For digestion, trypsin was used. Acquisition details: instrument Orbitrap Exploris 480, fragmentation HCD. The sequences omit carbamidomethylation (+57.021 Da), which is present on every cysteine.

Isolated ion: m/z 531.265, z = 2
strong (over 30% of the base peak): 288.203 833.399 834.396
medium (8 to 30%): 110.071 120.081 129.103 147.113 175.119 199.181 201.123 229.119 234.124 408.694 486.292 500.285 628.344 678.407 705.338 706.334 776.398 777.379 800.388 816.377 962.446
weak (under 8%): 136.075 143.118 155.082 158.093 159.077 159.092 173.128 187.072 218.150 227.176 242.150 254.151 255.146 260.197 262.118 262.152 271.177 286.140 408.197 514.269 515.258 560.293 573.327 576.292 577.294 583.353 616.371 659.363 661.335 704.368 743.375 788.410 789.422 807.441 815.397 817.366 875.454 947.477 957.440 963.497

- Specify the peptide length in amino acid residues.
  The peptide has 9 residues.

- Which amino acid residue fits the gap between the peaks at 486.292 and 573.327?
  Peak-to-peak difference 87.035; matches serine (S), residue mass 87.032.

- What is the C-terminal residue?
  Residue: lysine (K).

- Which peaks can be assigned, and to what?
  y1 +K	147.113
y2 +L	260.197
y4 +PE	486.292
y5 +S	573.327
y6 +M	704.368
y7 +E	833.399
y8 +E	962.446
b2 +VE	229.119
y1-18	129.103
y7-18	815.397
y7-17	816.377
y7-18^2+	408.197
y7-17^2+	408.694
a2	201.123

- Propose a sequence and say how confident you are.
  VEEMSPELK 0.99
Probably mixed in: NFGDQPDIR, 2+, precursor 531.25. Ions: y1 175.119, b2 262.118, y2 288.203, y4 500.285, y5 628.344, y6 743.375, y7 800.388